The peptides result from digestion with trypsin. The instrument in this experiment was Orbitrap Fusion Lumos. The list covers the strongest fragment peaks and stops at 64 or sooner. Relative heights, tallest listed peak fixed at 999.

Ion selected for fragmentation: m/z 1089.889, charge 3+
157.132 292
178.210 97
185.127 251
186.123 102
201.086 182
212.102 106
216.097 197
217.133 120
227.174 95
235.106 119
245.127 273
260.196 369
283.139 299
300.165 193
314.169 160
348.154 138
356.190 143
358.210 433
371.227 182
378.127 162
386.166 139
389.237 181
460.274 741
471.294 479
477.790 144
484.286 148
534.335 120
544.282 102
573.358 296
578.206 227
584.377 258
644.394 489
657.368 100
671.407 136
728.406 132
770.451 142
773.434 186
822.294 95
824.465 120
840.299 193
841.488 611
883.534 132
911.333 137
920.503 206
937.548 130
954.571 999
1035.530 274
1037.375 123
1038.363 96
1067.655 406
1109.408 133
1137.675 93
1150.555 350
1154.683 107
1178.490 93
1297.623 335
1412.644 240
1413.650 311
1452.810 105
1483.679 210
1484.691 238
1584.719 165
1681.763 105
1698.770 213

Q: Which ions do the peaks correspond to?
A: 260.196 y2 +LK | 389.237 y3 +E | 460.274 y4 +A | 573.358 y5 +I | 644.394 y6 +A | 773.434 y7 +E | 920.503 y8 +F | 1035.530 y9 +D | 1150.555 y10 +D | 1297.623 y11 +F | 1412.644 y12 +D | 1483.679 y13 +A | 1584.719 y14 +T | 1698.770 y15 +N | 185.127 b2 +AL | 356.190 b4 +NG | 484.286 b5 +K | 728.406 b7 +PF | 841.488 b8 +I | 954.571 b9 +L | 477.790 b9²⁺ | 1067.655 b10 +I | 534.335 b10²⁺ | 1154.683 b11 +S | 371.227 y3-H2O | 1681.763 y15-NH3 | 824.465 b8-NH3 | 937.548 b9-NH3 | 1452.810 b15-H2O | 157.132 a2 | 186.123 int. GK | 201.086 int. EA | 216.097 int. NT | 217.133 int. PF-CO | 227.174 int. IL | 245.127 int. PF | 300.165 int. NGK | 314.169 int. EAI | 348.154 int. FEA | 358.210 int. PFI | 378.127 int. DFD | 471.294 int. PFIL | 584.377 int. PFILI | 671.407 int. PFILIS | 1413.650 y12 13C | 1484.691 y13 13C

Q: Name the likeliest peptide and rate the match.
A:
#1 ALNGKPFILISSAGTVNTADFDDFEAIAELK (0.99)

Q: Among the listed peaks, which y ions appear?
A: y2, y3, y4, y5, y6, y7, y8, y9, y10, y11, y12, y13, y14 and y15.